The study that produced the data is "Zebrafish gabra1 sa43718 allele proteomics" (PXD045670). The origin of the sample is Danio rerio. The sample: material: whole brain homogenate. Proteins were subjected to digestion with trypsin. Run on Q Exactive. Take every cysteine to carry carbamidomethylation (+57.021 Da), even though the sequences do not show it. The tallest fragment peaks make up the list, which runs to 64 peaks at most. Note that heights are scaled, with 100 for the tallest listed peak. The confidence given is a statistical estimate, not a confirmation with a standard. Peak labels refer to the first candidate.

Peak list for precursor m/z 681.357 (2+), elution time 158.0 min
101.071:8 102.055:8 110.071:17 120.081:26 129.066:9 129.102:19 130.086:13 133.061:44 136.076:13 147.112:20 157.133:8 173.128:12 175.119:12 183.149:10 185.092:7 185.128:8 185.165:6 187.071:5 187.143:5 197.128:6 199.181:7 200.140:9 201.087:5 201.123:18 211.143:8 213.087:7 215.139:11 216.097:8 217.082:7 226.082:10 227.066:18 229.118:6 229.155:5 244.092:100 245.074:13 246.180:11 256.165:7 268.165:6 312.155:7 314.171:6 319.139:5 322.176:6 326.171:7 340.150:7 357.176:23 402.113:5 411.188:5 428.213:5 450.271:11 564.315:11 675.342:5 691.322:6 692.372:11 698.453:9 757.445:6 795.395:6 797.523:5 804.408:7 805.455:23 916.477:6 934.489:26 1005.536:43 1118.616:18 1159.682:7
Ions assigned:
147.112	y1 +K
246.180	y2 +V
450.271	y4 +GF
564.315	y5 +N
692.372	y6 +Q
805.455	y7 +L
934.489	y8 +E
1005.536	y9 +A
1118.616	y10 +L
244.092	b2 +DQ
357.176	b3 +L
428.213	b4 +A
129.102	y1-18
130.086	y1-17
229.155	y2-17
675.342	y6-17
226.082	b2-18
227.066	b2-17
340.150	b3-17
411.188	b4-17
216.097	a2
157.133	int(LA-28)
185.128	int(LA)
201.087	int(AE)
314.171	int(LAE)
319.139	int(NGF)
101.071	imm. Q
102.055	imm. E
120.081	imm. F
Leading candidate: DQLAELQNGFVK, probability 99%
Modifications: none
Calculated mass: 1360.6987 Da
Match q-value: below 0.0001
Species: Danio rerio
Order not shown by the fragments: D1-Q2, G9-F10